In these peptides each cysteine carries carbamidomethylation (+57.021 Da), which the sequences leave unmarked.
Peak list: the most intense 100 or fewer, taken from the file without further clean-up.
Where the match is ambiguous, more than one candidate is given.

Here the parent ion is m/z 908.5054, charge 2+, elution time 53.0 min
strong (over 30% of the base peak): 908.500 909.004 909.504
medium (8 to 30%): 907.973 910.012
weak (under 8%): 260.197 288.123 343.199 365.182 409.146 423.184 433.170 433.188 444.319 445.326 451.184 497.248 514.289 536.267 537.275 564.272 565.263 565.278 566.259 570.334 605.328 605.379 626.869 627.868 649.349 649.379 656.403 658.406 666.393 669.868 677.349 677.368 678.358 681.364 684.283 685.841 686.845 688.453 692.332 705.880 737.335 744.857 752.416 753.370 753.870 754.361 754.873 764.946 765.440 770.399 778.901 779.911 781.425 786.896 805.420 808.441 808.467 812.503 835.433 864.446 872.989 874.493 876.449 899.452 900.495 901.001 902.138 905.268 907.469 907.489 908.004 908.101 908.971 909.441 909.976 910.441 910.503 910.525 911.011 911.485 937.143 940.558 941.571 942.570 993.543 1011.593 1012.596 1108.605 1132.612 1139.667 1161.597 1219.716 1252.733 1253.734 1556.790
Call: AESYLLQAQRPDLAIK
Match confidence: 99%
Modified residues: none
Elemental formula: C81H134N22O25
Calculated mass: 1814.9890 Da
Bonds covered: 13 of 15
Precursor neutral mass: 1814.996 Da
Residues whose order the peaks leave open: P11-D12, L13-A14
Fragment matches: 260.20: y2+; 444.32: y4+; 656.40: y6+; 812.50: y7+; 940.56: y8+; 1011.59: y9+; 1139.67: y10+; 570.33: y10++; 1252.73: y11+; 626.87: y11++; 764.95: y13++; 808.47: y14++; 872.99: y15++; 288.12: b3+; 451.18: b4+; 564.27: b5+; 677.35: b6+; 805.42: b7+; 876.45: b8+; 686.85: b12++; 1556.79: b14+; 778.90: b14++; 835.43: b15++; 433.17: b4-H2O+; 770.40: b14-NH3++; 908.50: prec++; 497.25: int QRPD; 445.33: y4+ M+1; 565.28: b5+ M+1; 909.00: prec++ M+1; 909.50: prec++ M+2; 910.01: prec++ M+3; 1012.60: y9+ M+1; 1253.73: y11+ M+1

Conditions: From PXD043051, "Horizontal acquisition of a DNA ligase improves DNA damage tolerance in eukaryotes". Sample source (organism): Adineta vaga. Recorded for this sample: material: whole animal soluble protein extract. The proteins underwent trypsin digestion. The instrument used was timsTOF Pro.